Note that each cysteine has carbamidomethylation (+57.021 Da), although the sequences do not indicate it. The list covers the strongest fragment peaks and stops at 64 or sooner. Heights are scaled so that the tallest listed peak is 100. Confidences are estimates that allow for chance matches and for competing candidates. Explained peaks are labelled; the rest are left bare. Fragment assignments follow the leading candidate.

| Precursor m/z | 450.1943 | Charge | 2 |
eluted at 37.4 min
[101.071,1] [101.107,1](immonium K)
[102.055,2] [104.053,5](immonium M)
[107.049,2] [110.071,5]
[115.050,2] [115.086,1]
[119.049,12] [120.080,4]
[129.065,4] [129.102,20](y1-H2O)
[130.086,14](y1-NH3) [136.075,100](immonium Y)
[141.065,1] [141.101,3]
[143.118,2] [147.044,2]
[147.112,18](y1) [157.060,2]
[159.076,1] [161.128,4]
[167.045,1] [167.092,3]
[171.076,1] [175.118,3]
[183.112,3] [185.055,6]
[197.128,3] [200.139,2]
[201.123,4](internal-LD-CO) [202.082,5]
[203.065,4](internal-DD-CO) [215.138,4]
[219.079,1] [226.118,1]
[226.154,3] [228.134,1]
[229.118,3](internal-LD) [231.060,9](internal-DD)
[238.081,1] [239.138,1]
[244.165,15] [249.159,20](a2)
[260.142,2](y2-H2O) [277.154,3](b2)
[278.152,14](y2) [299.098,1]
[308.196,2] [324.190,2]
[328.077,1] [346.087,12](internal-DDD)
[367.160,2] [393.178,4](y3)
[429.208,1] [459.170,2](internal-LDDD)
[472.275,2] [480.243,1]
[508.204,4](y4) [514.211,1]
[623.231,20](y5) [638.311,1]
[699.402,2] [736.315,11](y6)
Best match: YLDDDMK (confident)
Modified residues: none
Molecular formula: C38H58N8O15S
Explained intensity: 69%
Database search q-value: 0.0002
From protein: Adenylosuccinate lyase (bma-adsl-1, A0A0I9N4H5)
Protein positions: 470-476
Protein's organism: Brugia malayi
Precursor neutral mass: 898.374 Da

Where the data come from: This one is from Brugia malayi. Recorded for this sample: material: microfilariae; time: microfilariae; treatment: PNGase F deglycosylation in 18O water; extract: total tryptic peptides (no enrichment). Protease used: trypsin. Tandem mass spectra were obtained on Q Exactive by means of HCD fragmentation.